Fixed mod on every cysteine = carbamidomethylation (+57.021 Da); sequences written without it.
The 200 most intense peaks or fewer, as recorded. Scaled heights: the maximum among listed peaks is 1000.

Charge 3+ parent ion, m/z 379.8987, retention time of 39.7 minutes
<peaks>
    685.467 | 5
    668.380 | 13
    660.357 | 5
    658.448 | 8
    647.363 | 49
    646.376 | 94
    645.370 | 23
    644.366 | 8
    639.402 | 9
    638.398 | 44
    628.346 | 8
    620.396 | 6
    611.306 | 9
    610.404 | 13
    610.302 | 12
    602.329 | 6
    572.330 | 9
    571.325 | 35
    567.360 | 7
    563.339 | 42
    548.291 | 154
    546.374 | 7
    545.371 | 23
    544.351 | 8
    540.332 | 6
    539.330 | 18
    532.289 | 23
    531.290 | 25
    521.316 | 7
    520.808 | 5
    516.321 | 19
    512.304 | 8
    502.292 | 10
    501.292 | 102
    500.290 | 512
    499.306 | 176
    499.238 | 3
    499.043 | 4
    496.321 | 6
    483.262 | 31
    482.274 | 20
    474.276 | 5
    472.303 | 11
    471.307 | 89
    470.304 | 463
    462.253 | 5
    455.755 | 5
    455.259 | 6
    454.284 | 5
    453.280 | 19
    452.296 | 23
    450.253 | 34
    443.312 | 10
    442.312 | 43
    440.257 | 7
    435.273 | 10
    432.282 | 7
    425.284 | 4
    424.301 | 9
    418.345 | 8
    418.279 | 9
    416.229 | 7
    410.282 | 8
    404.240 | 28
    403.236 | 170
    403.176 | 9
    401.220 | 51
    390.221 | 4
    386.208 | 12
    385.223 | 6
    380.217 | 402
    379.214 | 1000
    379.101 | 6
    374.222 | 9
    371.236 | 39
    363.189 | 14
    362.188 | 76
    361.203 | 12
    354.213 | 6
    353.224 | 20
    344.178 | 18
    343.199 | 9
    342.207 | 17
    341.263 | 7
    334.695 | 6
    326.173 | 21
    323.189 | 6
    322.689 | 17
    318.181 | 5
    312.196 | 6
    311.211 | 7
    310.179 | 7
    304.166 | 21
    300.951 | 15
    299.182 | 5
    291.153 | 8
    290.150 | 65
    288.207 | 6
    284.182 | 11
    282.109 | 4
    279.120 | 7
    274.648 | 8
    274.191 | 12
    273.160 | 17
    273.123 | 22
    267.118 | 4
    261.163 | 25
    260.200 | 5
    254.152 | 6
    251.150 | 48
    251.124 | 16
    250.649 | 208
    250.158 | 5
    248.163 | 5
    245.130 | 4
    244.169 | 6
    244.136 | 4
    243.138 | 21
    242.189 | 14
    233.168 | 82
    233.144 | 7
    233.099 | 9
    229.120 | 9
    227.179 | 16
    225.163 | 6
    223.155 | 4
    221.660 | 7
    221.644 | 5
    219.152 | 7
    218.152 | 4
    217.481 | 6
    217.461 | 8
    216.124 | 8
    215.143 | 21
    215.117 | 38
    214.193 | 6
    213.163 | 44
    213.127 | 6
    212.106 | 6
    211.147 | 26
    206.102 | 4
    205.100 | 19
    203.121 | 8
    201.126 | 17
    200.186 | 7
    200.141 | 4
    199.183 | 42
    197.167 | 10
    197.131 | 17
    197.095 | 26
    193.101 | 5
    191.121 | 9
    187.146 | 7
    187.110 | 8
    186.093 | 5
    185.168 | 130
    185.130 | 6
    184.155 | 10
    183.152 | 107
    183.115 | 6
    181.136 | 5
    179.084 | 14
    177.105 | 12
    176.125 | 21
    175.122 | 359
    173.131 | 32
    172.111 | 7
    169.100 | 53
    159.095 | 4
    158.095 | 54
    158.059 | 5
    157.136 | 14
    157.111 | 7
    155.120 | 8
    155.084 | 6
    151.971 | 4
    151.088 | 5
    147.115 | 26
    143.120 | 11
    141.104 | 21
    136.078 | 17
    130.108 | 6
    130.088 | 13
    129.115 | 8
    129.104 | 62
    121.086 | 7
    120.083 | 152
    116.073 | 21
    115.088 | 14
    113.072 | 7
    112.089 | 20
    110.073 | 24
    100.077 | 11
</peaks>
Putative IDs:
1) KLEVPAPIDR (99%)
Molecular formula: C51H88N14O15 | Monoisotopic mass: 1136.6554 Da | Error: +16.6 ppm | Intensity explained: 44% | Cleavages seen: 8 of 9 | Protein: Glutamine synthetase (glnA, A0A1D2LWE1) | Order not shown by the fragments: K1-L2
Peak labels: y1 175.122 | y2 290.150 | y3 403.236 | y4 500.290 | y4 2+ 250.649 | y5 571.325 | y6 668.380 | y6 2+ 334.695 | b2 242.189 | b3 371.236 | b4 470.304 | b5 567.360 | b5 2+ 284.182 | b6 638.398 | y1-H2O 157.111 | y1-NH3 158.095 | y2-NH3 273.123 | y3-H2O 385.223 | y3-NH3 386.208 | y4-H2O 482.274 | y4-NH3 483.262 | b2-NH3 225.163 | b3-H2O 353.224 | b3-NH3 354.213 | b4-H2O 452.296 | b4-NH3 453.280 | b6-H2O 620.396 | a2 214.193 | a4 442.312 | a6 610.404 | p-NH3 3+ 374.222 | PA-CO internal 141.104 | PA internal 169.100 | PI-CO internal 183.152 | VP internal 197.131 | EV-CO internal 201.126 | PI internal 211.147 | LE-CO internal 215.143 | EV internal 229.120 | LE internal 243.138 | EVP internal 326.173 | LEV internal 342.207 | imm R-NH3 112.089 | imm R 129.115 | y1 iso1 176.125 | PI-CO internal iso1 184.155 | y4 2+ iso1 251.150 | y2 iso1 291.153 | y3 iso1 404.240 | a4 iso1 443.312 | b4-NH3 iso1 454.284 | b4 iso1 471.307 | y4 iso1 501.292 | y4 iso2 502.292 | y5 iso1 572.330 | b6 iso1 639.402

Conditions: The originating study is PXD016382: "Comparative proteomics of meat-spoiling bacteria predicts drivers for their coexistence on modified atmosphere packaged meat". The sample: material: bacterial cells; medium: meat simulation medium; time: exponential growth phase. Proteins were subjected to digestion with trypsin. Instrument used: Q Exactive HF-X. Fragmentation used: HCD.